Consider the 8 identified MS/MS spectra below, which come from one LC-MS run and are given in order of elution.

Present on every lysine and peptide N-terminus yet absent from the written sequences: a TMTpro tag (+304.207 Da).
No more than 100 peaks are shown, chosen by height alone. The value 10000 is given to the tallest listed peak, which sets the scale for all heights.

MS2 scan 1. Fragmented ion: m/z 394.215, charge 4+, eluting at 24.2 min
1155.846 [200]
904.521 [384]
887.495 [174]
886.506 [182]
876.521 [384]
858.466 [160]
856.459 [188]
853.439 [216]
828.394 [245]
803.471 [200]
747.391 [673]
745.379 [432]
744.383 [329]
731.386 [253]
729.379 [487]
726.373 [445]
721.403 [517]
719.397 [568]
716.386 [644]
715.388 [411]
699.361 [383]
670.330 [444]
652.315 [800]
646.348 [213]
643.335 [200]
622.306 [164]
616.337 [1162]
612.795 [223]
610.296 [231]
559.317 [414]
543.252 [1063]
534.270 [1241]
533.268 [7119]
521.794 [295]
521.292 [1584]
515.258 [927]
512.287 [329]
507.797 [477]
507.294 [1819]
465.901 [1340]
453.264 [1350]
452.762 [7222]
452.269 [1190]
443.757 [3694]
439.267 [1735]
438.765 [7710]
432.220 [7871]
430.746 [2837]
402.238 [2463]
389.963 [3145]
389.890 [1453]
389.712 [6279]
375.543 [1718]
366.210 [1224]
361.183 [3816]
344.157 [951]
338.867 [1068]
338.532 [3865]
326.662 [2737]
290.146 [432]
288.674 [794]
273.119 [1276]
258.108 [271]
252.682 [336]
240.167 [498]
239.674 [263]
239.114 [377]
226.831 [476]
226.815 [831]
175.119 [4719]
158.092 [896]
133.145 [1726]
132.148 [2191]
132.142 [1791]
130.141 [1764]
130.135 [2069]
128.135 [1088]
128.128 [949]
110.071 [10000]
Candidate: RDGIGTHTAADR - firm, 99%
Bond coverage: 9 of 11 | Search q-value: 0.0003 | Source protein: Leucine dehydrogenase (Bd2028, Q6MLI1)
Peaks accounted for: 175.12 y1 | 290.15 y2 | 361.18 y3 | 432.22 y4 | 533.27 y5 | 670.33 y6 | 828.39 y8 | 288.67 b2²⁺ | 803.47 b5 | 402.24 b5²⁺ | 904.52 b6 | 452.76 b6²⁺ | 521.29 b7²⁺ | 158.09 y1-NH3 | 273.12 y2-NH3 | 344.16 y3-NH3 | 515.26 y5-H2O | 652.32 y6-H2O | 326.66 y6-H2O²⁺ | 559.32 b2-NH3 | 616.34 b3-NH3 | 886.51 b6-H2O | 887.50 b6-NH3 | 443.76 b6-H2O²⁺ | 512.29 b7-H2O²⁺ | 876.52 a6 | 389.71 precursor-H2O⁴⁺ | 239.11 internal-TH | 258.11 internal-AAD | 110.07 H immonium | 128.13 reporter ion | 128.14 reporter ion | 130.14 reporter ion | 130.14 reporter ion | 132.14 reporter ion | 132.15 reporter ion | 133.15 reporter ion | 389.96 precursor-H2O⁴⁺+i | 453.26 b6²⁺+i | 521.79 b7²⁺+i | 534.27 y5+i

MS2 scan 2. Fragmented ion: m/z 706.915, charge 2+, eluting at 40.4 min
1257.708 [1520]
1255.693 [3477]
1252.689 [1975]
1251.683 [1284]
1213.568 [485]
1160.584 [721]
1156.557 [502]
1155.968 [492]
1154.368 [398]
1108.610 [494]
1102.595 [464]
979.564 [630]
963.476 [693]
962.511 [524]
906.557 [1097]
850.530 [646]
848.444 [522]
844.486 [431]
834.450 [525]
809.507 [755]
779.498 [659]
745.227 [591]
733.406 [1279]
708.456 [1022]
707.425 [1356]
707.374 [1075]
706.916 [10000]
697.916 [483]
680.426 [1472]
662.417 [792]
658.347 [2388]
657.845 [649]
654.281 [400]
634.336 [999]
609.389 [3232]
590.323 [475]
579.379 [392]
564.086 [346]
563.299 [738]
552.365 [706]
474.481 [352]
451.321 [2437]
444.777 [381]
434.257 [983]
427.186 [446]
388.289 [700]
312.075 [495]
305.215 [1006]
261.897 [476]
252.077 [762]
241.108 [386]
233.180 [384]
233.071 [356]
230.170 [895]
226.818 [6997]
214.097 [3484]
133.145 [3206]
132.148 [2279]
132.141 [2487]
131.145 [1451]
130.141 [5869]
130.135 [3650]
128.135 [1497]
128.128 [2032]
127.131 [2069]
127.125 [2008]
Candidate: EEAVTQK - firm, 99%
Bond coverage: 6 of 6 | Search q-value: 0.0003 | Source protein: Uncharacterized protein (Bd2467, Q6MKD3)
Peaks accounted for: 451.32 y1 | 579.38 y2 | 680.43 y3 | 779.50 y4 | 850.53 y5 | 979.56 y6 | 434.26 b1 | 563.30 b2 | 634.34 b3 | 733.41 b4 | 834.45 b5 | 962.51 b6 | 662.42 y3-H2O | 697.92 precursor-H2O²⁺ | 706.92 precursor²⁺ | 305.22 whole tag | 127.13 reporter ion | 127.13 reporter ion | 128.13 reporter ion | 128.14 reporter ion | 130.14 reporter ion | 130.14 reporter ion | 131.15 reporter ion | 132.14 reporter ion | 132.15 reporter ion | 133.15 reporter ion

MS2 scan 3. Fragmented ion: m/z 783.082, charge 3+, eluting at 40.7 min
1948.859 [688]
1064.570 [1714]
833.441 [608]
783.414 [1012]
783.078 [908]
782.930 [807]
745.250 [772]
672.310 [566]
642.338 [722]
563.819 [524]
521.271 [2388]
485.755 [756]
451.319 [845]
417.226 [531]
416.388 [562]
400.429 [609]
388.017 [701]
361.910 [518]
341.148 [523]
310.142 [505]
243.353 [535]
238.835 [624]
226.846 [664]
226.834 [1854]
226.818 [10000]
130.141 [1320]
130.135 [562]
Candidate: RQEDHAIEPGAQEMK - good, 90%
Bond coverage: 5 of 14 | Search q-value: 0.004 | Source protein: Uncharacterized protein (Bd1279, Q6MNH6)
Peaks accounted for: 451.32 y1 | 1064.57 y7 | 833.44 b4 | 417.23 b4²⁺ | 485.76 b5²⁺ | 521.27 b6²⁺ | 642.34 b8²⁺ | 783.08 precursor³⁺ | 130.14 reporter ion | 130.14 reporter ion | 783.41 precursor³⁺+i

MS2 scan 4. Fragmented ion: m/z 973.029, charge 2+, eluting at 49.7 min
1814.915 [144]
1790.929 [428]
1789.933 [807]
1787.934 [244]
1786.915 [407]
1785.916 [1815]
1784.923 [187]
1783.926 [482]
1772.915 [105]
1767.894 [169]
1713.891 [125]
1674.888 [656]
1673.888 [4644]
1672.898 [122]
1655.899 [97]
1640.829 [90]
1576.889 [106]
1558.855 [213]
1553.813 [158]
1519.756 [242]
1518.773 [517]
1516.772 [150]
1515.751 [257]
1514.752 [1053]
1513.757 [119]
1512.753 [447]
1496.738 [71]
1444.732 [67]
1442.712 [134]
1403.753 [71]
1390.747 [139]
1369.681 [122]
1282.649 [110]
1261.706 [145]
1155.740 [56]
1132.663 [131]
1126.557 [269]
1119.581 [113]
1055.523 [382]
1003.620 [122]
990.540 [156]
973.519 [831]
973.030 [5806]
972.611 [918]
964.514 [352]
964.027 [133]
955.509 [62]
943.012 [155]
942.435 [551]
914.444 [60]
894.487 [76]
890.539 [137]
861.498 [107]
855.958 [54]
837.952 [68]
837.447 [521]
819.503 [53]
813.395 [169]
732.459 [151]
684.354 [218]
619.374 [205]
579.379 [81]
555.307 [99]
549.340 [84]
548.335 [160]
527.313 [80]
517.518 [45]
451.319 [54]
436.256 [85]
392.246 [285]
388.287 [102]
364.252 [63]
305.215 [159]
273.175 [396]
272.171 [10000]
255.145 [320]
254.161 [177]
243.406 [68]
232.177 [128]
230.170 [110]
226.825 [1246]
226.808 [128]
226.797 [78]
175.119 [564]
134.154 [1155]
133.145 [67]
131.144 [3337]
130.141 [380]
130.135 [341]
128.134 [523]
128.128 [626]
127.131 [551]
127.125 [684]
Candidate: SYEEELAKDPR - firm, 99%
Bond coverage: 10 of 10 | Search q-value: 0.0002 | Source protein: Maltose/maltodextrin-binding periplasmic protein (malE, P0AEX9)
Peaks accounted for: 175.12 y1 | 272.17 y2 | 819.50 y4 | 890.54 y5 | 1003.62 y6 | 1132.66 y7 | 1261.71 y8 | 1390.75 y9 | 1553.81 y10 | 392.25 b1 | 555.31 b2 | 684.35 b3 | 813.40 b4 | 942.44 b5 | 1055.52 b6 | 1126.56 b7 | 1558.86 b8 | 1673.89 b9 | 837.45 b9²⁺ | 254.16 y2-H2O | 255.15 y2-NH3 | 364.25 a1 | 527.31 a2 | 914.44 a5 | 964.03 precursor-H2O²⁺ | 964.51 precursor-NH3²⁺ | 973.03 precursor²⁺ | 548.34 internal-KD | 619.37 internal-AKD | 732.46 internal-LAKD | 305.22 whole tag | 127.13 reporter ion | 127.13 reporter ion | 128.13 reporter ion | 128.13 reporter ion | 130.14 reporter ion | 130.14 reporter ion | 131.14 reporter ion | 133.15 reporter ion | 134.15 reporter ion | 273.18 y2+i | 549.34 internal-KD+i | 837.95 b9²⁺+i | 1674.89 b9+i

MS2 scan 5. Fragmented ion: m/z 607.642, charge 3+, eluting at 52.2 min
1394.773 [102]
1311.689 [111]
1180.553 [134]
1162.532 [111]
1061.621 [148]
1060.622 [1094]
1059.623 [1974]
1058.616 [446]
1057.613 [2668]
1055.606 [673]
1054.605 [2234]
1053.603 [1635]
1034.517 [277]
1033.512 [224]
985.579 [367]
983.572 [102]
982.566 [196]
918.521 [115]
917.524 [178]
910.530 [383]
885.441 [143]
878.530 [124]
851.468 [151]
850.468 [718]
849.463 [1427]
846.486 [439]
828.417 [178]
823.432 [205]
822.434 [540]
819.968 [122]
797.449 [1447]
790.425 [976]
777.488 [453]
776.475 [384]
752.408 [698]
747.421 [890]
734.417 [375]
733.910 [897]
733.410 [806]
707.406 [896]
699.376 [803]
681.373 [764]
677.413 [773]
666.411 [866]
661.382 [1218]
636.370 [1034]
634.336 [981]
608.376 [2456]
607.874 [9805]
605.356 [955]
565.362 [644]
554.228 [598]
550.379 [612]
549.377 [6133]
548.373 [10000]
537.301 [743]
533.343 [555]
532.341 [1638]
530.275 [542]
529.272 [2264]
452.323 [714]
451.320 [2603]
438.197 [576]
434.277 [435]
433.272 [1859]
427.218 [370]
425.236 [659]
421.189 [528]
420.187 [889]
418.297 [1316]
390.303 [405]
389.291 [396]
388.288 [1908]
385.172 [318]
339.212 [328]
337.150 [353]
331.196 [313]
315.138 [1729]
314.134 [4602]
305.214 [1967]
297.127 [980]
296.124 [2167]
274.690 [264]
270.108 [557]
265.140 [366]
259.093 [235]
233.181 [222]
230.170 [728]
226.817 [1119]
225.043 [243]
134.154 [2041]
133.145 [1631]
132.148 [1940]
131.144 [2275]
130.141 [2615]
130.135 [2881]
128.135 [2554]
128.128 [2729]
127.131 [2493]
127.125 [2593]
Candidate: MTVADNGEGIPAADR - good, 90%
Bond coverage: 8 of 14 | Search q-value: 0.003 | Source protein: histidine kinase (ntrY, Q6MIW0)
Peaks accounted for: 529.27 y5 | 265.14 y5²⁺ | 699.38 y7 | 828.42 y8 | 885.44 y9 | 537.30 b2 | 636.37 b3 | 707.41 b4 | 822.43 b5 | 681.37 y7-H2O | 1162.53 b9-NH3 | 305.21 whole tag | 127.13 reporter ion | 127.13 reporter ion | 128.13 reporter ion | 128.14 reporter ion | 130.14 reporter ion | 130.14 reporter ion | 131.14 reporter ion | 132.15 reporter ion | 133.15 reporter ion | 134.15 reporter ion | 530.28 y5+i | 823.43 b5+i

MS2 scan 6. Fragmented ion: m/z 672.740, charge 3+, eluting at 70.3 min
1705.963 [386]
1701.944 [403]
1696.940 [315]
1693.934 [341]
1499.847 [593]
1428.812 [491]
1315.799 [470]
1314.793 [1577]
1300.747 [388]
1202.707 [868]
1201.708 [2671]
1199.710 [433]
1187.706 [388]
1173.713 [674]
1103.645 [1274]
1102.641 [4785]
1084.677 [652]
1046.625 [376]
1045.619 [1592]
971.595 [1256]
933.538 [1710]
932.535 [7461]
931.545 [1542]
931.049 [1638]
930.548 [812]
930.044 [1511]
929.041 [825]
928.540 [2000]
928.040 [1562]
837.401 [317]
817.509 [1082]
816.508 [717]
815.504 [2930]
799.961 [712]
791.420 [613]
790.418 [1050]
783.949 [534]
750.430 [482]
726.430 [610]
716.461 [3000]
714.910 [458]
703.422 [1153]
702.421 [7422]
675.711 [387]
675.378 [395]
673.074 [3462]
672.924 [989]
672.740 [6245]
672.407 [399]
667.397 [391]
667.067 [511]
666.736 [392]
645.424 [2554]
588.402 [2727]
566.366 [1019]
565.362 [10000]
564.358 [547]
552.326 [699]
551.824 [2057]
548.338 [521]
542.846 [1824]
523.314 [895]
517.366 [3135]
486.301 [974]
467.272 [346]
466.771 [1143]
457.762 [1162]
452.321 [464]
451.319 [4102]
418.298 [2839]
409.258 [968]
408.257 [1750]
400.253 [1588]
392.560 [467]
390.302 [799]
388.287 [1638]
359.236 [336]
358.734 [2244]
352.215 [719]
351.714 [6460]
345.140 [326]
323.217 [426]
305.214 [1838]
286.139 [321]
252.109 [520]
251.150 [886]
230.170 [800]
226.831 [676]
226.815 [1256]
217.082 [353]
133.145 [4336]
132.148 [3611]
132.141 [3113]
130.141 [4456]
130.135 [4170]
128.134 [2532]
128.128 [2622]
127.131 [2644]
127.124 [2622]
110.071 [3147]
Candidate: LVAGATDLGVLHNK - firm, 99%
Bond coverage: 13 of 13 | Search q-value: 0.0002 | Source protein: Xanthine dehydrogenase (xdhA, Q6MJY3)
Peaks accounted for: 451.32 y1 | 565.36 y2 | 702.42 y3 | 351.71 y3²⁺ | 815.50 y4 | 408.26 y4²⁺ | 971.60 y6 | 486.30 y6²⁺ | 1084.68 y7 | 542.85 y7²⁺ | 1199.71 y8 | 1300.75 y9 | 1428.81 y11 | 714.91 y11²⁺ | 1499.85 y12 | 750.43 y12²⁺ | 799.96 y13²⁺ | 418.30 b1 | 517.37 b2 | 588.40 b3 | 645.42 b4 | 716.46 b5 | 817.51 b6 | 932.54 b7 | 1045.62 b8 | 1102.64 b9 | 1201.71 b10 | 1314.79 b11 | 726.43 b12²⁺ | 548.34 y2-NH3 | 390.30 a1 | 1173.71 a10 | 666.74 precursor-H2O³⁺ | 672.74 precursor³⁺ | 217.08 internal-TD | 251.15 internal-LH | 252.11 internal-HN | 286.14 internal-DLG | 345.14 internal-GATD | 110.07 H immonium | 305.21 whole tag | 127.12 reporter ion | 127.13 reporter ion | 128.13 reporter ion | 128.13 reporter ion | 130.14 reporter ion | 130.14 reporter ion | 132.14 reporter ion | 132.15 reporter ion | 133.15 reporter ion | 352.22 y3²⁺+i | 452.32 y1+i | 566.37 y2+i | 667.07 precursor-H2O³⁺+i | 667.40 precursor-H2O³⁺+2i | 673.07 precursor³⁺+i | 703.42 y3+i | 816.51 y4+i | 933.54 b7+i | 1046.63 b8+i | 1103.65 b9+i | 1202.71 b10+i | 1315.80 b11+i

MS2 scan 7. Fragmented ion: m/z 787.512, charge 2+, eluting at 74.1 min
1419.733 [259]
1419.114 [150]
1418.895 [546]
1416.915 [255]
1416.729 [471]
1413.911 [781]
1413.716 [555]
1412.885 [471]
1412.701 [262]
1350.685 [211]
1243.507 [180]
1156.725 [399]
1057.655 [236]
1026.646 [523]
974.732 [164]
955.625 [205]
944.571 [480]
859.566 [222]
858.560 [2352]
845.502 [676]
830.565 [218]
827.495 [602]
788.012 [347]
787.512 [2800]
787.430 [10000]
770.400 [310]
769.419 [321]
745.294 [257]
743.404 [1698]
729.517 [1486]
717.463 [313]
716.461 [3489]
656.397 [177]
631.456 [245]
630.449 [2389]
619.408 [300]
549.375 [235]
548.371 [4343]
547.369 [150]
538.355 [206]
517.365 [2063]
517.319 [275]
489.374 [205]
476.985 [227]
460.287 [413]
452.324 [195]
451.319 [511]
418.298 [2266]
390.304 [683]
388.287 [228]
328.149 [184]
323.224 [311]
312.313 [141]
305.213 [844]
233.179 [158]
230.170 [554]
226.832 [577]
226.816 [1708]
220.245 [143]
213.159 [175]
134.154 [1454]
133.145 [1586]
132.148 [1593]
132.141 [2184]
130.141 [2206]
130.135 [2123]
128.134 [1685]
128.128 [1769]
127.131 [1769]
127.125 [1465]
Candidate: LVLVEPAPK - firm, 99%
Bond coverage: 8 of 8 | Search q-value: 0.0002 | Source protein: FecR protein domain-containing protein (Bd3392, Q6MHZ2)
Peaks accounted for: 451.32 y1 | 548.37 y2 | 619.41 y3 | 716.46 y4 | 845.50 y5 | 944.57 y6 | 1057.66 y7 | 1156.73 y8 | 418.30 b1 | 517.37 b2 | 630.45 b3 | 729.52 b4 | 858.56 b5 | 1026.65 b7 | 827.50 y5-H2O | 390.30 a1 | 489.37 a2 | 830.57 a5 | 787.51 precursor²⁺ | 213.16 internal-VL | 305.21 whole tag | 127.13 reporter ion | 127.13 reporter ion | 128.13 reporter ion | 128.13 reporter ion | 130.14 reporter ion | 130.14 reporter ion | 132.14 reporter ion | 132.15 reporter ion | 133.15 reporter ion | 134.15 reporter ion | 452.32 y1+i | 549.38 y2+i | 631.46 b3+i | 717.46 y4+i | 788.01 precursor²⁺+i | 859.57 b5+i

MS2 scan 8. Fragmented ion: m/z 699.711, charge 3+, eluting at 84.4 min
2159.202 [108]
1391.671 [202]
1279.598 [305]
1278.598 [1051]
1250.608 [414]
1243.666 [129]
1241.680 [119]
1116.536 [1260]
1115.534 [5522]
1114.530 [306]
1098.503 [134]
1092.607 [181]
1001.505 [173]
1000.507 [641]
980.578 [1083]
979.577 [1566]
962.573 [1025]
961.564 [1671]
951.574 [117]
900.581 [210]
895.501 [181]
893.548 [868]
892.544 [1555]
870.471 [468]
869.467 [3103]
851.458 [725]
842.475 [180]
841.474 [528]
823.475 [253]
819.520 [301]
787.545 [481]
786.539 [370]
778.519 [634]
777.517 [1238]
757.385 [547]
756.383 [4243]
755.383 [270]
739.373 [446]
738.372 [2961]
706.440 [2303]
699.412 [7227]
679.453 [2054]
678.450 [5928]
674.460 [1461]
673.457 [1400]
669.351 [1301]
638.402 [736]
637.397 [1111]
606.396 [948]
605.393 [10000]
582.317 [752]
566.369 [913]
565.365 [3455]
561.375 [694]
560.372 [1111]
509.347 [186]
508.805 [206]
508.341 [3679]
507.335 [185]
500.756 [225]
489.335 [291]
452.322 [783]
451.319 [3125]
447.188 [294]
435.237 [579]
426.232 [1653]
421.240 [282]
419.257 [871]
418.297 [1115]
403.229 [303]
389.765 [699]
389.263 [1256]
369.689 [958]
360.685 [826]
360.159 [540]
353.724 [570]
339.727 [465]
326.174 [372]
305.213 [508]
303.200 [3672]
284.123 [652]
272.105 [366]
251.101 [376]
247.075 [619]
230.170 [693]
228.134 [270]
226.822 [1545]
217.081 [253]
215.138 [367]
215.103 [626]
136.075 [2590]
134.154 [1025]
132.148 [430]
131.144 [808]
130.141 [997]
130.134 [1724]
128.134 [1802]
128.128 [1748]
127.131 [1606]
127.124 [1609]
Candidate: NYSSIMDYLTPGK - firm, 99%
Bond coverage: 12 of 12 | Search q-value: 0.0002 | Source protein: EcxA zinc-binding domain-containing protein (Bd3137, Q6MIL8)
Peaks accounted for: 451.32 y1 | 508.34 y2 | 605.39 y3 | 303.20 y3²⁺ | 706.44 y4 | 353.72 y4²⁺ | 819.52 y5 | 419.26 b1 | 582.32 b2 | 669.35 b3 | 756.38 b4 | 869.47 b5 | 1000.51 b6 | 1115.53 b7 | 1278.60 b8 | 1391.67 b9 | 738.37 b4-H2O | 851.46 b5-H2O | 1098.50 b7-NH3 | 841.47 a5 | 1250.61 a8 | 215.14 internal-LT | 247.08 internal-MD | 251.10 internal-YS | 360.16 internal-IMD | 447.19 internal-SIMD | 136.08 Y immonium | 305.21 whole tag | 127.12 reporter ion | 127.13 reporter ion | 128.13 reporter ion | 128.13 reporter ion | 130.13 reporter ion | 130.14 reporter ion | 131.14 reporter ion | 132.15 reporter ion | 134.15 reporter ion | 452.32 y1+i | 509.35 y2+i | 606.40 y3+i | 739.37 b4-H2O+i | 757.39 b4+i | 842.48 a5+i | 870.47 b5+i | 1001.51 b6+i | 1116.54 b7+i | 1279.60 b8+i

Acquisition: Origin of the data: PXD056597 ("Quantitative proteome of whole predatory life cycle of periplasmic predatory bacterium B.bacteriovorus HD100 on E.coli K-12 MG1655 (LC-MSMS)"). Origin (species): Bdellovibrio bacteriovorus HD100. Recorded for this sample: strain: HD100 and K-12 MG1655; material: cell pellet; genotype: wild type; medium: Ca/HEPES buffer. The digest was prepared with trypsin. The mass spectrometer was Orbitrap Fusion Lumos.